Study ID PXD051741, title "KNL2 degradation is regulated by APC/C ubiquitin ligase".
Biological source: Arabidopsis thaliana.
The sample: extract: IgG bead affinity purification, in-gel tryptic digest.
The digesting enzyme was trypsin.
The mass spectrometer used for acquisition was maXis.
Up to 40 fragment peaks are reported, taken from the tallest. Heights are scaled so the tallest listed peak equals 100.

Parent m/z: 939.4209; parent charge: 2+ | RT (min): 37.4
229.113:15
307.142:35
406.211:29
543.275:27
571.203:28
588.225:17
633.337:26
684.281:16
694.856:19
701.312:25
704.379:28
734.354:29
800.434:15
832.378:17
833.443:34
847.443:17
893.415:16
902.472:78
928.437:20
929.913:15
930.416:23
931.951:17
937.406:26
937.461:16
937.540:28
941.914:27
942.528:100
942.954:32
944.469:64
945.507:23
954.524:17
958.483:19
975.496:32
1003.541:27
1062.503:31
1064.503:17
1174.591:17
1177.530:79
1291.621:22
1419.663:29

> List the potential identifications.
SEAGNELDC[+57.0215]PTANLVC[+57.0215]K, secure

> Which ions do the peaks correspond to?
307.142 [y2]; 406.211 [y3]; 571.203 [b6-NH3]; 588.225 [b6]; 633.337 [y5]; 684.281 [b7-NH3]; 701.312 [b7]; 704.379 [y6]; 902.472 [y8]; 930.416 [p-H2O++]; 1062.503 [y9]; 1177.530 [y10]; 1419.663 [y12]